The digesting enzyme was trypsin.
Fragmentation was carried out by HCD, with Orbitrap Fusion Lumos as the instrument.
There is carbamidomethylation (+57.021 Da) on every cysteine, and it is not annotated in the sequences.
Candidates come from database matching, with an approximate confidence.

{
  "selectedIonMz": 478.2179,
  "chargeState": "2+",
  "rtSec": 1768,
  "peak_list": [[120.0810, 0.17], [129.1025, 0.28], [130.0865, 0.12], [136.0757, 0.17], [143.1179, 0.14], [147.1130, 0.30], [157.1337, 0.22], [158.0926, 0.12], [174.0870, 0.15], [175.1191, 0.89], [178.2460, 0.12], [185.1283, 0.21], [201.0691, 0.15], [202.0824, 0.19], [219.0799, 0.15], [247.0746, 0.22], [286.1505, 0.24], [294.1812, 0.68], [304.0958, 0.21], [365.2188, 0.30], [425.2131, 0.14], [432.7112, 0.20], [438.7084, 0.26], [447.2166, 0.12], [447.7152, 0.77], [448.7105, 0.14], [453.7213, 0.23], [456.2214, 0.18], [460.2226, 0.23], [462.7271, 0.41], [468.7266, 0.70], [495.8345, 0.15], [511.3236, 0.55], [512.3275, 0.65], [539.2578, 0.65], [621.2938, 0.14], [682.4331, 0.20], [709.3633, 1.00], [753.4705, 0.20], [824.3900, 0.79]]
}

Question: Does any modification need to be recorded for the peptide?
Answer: Yes. Modification list: deamidation on N2.

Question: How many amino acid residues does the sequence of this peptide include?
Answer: 8 residues long.

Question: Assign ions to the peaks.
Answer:
136.0757 imm Y
158.0926 y1-17
175.1191 y1
219.0799 a2
247.0746 b2
304.0958 b3
425.2131 y3
539.2578 y4
709.3633 y6
824.3900 y7

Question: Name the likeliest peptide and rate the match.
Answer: MN(+0.98)GINYSR (0.99)

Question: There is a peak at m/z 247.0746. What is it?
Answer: At m/z 247.0746 the ion is b2, which denotes the first 2 residues (MN), charge 1+.

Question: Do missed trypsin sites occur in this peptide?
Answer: No, none.

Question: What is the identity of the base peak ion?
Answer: That's y6 at m/z 709.3633, in other words the last 6 residues (GINYSR), charge 1+.

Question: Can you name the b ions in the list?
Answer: b2 and b3.